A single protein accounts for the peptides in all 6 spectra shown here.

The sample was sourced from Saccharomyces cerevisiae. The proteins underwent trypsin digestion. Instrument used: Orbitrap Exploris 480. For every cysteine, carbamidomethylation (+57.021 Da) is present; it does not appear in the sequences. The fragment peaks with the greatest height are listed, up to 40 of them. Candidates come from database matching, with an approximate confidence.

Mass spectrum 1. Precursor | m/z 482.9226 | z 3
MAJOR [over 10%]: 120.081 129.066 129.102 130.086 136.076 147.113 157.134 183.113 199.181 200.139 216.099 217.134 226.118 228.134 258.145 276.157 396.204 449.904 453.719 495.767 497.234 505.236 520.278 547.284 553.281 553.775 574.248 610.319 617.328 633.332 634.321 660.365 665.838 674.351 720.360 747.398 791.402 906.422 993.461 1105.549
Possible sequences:
#1 NLILSDASKENSR (prob. 0.99)
Peak identities: [(200.139, "a2+"), (553.775, "y10++"), (993.461, "y9+"), (497.234, "y9++"), (720.360, "y6+"), (228.134, "b2+"), (791.402, "y7+"), (610.319, "y11++"), (906.422, "y8+"), (505.236, "y4+"), (396.204, "y7++"), (633.332, "y5+"), (453.719, "y8++")]
Probable co-eluting peptide: TNKDDKLNPFEK, 3+, precursor 483.58. Ions: y1+ 147.113, b2+ 216.099, y2+ 276.157, y4+ 520.278, b5+ 574.248, y5+ 634.321, y9+ 1105.549

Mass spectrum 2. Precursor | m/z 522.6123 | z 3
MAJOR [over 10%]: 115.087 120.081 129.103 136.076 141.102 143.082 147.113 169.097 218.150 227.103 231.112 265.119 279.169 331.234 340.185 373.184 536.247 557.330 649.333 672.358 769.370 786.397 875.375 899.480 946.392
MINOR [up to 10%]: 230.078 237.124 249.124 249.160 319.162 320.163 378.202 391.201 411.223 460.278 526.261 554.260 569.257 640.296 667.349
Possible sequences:
#1 AAFTYLINDPELAK (prob. 0.99)
Peak identities: [(557.330, "y5+"), (786.397, "y7+"), (120.081, "imm F"), (136.076, "imm Y"), (115.087, "a2+"), (340.185, "internal-PEL"), (227.103, "internal-PE"), (536.247, "b5-H2O+"), (899.480, "y8+"), (672.358, "y6+"), (331.234, "y3+"), (143.082, "b2+"), (373.184, "b4-H2O+"), (129.103, "y1-H2O+"), (265.119, "internal-TY"), (279.169, "y5++"), (769.370, "y7-NH3+"), (218.150, "y2+"), (147.113, "y1+"), (231.112, "internal-FT-H2O"), (649.333, "b6-H2O+"), (237.124, "internal-TY-CO"), (320.163, "internal-AFT"), (667.349, "b6+"), (554.260, "b5+"), (411.223, "internal-PELA"), (230.078, "internal-ND"), (460.278, "y4+"), (249.124, "internal-FT"), (391.201, "b4+"), (378.202, "internal-TYL")]

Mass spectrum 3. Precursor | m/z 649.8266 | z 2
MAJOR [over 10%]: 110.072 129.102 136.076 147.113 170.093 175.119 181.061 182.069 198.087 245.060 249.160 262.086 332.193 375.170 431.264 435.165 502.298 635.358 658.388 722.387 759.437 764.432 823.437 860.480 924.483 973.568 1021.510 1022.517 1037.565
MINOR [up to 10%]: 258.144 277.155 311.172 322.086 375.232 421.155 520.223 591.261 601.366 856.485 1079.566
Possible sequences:
#1 NM[+15.9949]LTTSLM[+15.9949]SIR (prob. 0.99)
Peak identities: [(262.086, "b2+"), (924.483, "y8+"), (860.480, "y8-CH4SO+"), (973.568, "y9-CH4SO+"), (1037.565, "y9+"), (823.437, "y7+"), (759.437, "y7-CH4SO+"), (722.387, "y6+"), (198.087, "b2-CH4SO+"), (245.060, "b2-NH3+"), (375.170, "b3+"), (658.388, "y6-CH4SO+"), (175.119, "y1+"), (635.358, "y5+"), (375.232, "y3+"), (311.172, "b3-CH4SO+")]

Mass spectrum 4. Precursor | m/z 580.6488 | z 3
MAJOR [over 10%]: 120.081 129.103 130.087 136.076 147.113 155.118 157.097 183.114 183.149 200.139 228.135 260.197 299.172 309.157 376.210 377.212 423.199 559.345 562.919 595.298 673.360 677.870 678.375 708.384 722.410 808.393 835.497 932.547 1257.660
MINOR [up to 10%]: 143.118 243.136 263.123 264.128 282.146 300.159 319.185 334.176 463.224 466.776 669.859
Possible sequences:
#1 NLASPPNNPIYGLELK (prob. 0.99)
Peak identities: [(200.139, "a2+"), (722.410, "y6+"), (228.135, "b2+"), (678.375, "y12++ isotope"), (932.547, "y8+"), (677.870, "y12++"), (559.345, "y5+"), (309.157, "internal-PPN"), (147.113, "y1+"), (129.103, "y1-H2O+"), (136.076, "imm Y"), (423.199, "internal-PPNN"), (835.497, "y7+"), (808.393, "b8+"), (299.172, "b3+"), (260.197, "y2+"), (130.087, "y1-NH3+"), (673.360, "internal-PIYGLE"), (282.146, "b3-NH3+"), (243.136, "internal-LE"), (466.776, "y8++"), (334.176, "internal-IYG")]

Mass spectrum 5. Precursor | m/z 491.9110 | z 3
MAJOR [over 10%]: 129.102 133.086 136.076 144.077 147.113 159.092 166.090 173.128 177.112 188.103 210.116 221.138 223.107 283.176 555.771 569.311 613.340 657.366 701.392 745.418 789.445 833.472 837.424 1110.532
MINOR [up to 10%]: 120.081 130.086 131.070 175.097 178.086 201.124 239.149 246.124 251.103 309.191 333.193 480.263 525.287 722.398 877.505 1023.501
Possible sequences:
#1 YSLSWDNKFWK (prob. 0.99)
Peak identities: [(136.076, "imm Y"), (555.771, "y8++"), (1110.532, "y8+"), (159.092, "imm W"), (223.107, "a2+"), (837.424, "y6+"), (147.113, "y1+"), (129.102, "y1-H2O+"), (722.398, "y5+"), (130.086, "y1-NH3+"), (480.263, "y3+"), (120.081, "imm F"), (251.103, "b2+"), (333.193, "y2+"), (1023.501, "y7+")]

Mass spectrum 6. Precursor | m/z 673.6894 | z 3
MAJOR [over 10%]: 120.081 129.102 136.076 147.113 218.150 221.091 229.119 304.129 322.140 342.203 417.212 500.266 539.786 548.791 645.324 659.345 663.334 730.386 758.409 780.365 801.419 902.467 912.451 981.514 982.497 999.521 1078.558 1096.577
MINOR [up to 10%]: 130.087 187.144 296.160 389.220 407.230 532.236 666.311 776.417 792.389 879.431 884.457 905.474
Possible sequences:
#1 YGTIIDIFPPTAANNNVAK (prob. 0.99)
Peak identities: [(548.791, "y11++"), (120.081, "imm F"), (999.521, "y10+"), (1096.577, "y11+"), (539.786, "y11-H2O++"), (500.266, "y10++"), (801.419, "y8+"), (136.076, "imm Y"), (902.467, "y9+"), (730.386, "y7+"), (663.334, "b6+"), (322.140, "b3+"), (1078.558, "y11-H2O+"), (645.324, "b6-H2O+"), (342.203, "internal-IID"), (304.129, "b3-H2O+"), (659.345, "y6+"), (218.150, "y2+"), (981.514, "y10-H2O+"), (417.212, "b4-H2O+"), (147.113, "y1+"), (129.102, "y1-H2O+"), (758.409, "b7-H2O+"), (982.497, "y10-NH3+"), (221.091, "b2+"), (229.119, "internal-ID"), (884.457, "y9-H2O+"), (905.474, "b8-H2O+"), (130.087, "y1-NH3+"), (776.417, "b7+"), (296.160, "internal-PPT")]

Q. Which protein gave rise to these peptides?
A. Mitochondrial escape protein 2 (YME2, P32843).

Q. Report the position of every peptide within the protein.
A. NLASPPNNPIYGLELK (114-129), YGTIIDIFPPTAANNNVAK (221-239), YSLSWDNKFWK (321-331), NMLTTSLMSIR (473-483), NLILSDASKENSR (577-589), AAFTYLINDPELAK (770-783).

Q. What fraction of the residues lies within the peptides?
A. Coverage 10% (84/850 residues).